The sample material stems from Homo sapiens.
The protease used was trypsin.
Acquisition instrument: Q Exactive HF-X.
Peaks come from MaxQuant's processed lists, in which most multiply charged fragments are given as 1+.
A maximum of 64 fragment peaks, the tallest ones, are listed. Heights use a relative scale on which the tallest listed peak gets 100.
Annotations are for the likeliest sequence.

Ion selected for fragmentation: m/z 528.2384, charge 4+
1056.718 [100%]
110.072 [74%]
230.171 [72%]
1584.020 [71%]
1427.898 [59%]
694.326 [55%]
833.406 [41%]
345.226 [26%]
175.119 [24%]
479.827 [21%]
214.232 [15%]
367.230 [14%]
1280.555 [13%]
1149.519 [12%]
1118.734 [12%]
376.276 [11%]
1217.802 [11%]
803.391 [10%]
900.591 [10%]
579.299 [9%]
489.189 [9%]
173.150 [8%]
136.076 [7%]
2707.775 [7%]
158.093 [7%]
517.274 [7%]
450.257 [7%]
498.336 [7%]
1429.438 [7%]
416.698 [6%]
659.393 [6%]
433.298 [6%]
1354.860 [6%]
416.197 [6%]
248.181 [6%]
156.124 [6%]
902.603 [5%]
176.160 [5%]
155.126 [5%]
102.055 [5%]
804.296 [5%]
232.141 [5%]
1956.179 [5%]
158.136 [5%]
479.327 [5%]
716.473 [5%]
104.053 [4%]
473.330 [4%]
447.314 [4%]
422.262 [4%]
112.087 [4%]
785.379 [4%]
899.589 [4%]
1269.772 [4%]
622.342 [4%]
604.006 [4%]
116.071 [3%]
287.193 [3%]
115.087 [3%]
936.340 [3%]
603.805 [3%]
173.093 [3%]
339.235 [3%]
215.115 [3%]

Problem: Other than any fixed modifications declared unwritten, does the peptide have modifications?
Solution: Yes, it is modified: a TMT 6/10/11-plex tag on the N-terminus and carbamidomethylation on C10.

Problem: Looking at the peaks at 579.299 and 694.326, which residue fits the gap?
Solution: A residue mass of 115.027, that of aspartate (D), matches the observed gap of 115.027.

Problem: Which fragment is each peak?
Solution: 102.055 immonium E | 104.053 immonium M | 110.072 immonium H | 112.087 immonium R-NH3 | 136.076 immonium Y | 158.093 y1-NH3 | 175.119 y1 | 215.115 y2-NH3 | 230.171 cleaved tag | 232.141 y2 | 287.193 b1 | 345.226 y3 | 416.197 b5²⁺ | 422.262 a2 | 450.257 b2 | 489.189 internal DC(+57.02)RG | 517.274 y5 | 579.299 b3 | 694.326 b4 | 833.406 y7

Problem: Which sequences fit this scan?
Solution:
- (+229.16)-GYEDHMAEDC(+57.02)RGDIGR [0.99]

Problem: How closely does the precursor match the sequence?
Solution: From the calculated m/z, 528.2374, an error of +1.8 ppm follows.

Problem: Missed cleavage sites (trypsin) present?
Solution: Yes; the enzyme missed 1, after R11.

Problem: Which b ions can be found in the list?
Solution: b1, b2, b3, b4 and b5.

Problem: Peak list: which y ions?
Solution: y1, y2, y3, y5 and y7.